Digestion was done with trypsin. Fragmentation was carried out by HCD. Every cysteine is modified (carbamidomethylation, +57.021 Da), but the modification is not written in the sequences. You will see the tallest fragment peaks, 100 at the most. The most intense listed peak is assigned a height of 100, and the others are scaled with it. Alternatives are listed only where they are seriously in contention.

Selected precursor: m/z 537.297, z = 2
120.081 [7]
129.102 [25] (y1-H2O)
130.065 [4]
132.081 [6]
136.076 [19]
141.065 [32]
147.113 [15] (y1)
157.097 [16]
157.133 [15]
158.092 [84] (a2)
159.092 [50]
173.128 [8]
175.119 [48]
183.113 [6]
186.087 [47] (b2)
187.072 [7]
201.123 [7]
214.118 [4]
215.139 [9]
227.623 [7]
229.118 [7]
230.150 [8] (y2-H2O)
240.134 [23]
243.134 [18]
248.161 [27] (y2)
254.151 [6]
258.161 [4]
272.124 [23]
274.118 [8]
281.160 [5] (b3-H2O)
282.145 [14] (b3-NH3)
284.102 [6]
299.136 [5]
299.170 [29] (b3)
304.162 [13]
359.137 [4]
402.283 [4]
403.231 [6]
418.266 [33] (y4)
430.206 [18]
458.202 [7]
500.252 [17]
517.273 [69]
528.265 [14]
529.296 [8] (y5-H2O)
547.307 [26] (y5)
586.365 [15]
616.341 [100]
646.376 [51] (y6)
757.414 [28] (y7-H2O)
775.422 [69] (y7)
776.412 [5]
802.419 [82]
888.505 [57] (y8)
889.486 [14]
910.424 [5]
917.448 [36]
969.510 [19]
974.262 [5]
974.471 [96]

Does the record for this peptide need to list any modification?
No modification to report.

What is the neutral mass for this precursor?
1072.579 Da, which is the difference m/z − 1.00728 multiplied by 2.

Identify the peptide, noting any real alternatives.
- NALEVEGLTK | 0.99
Likely interfering peptide: VGDWVNVER (2+), giving 157.097 [b2] | 175.119 [y1] | 272.124 [b3] | 304.162 [y2] | 403.231 [y3] | 458.202 [b4] | 517.273 [y4] | 616.341 [y5] | 802.419 [y6] | 917.448 [y7] | 974.471 [y8]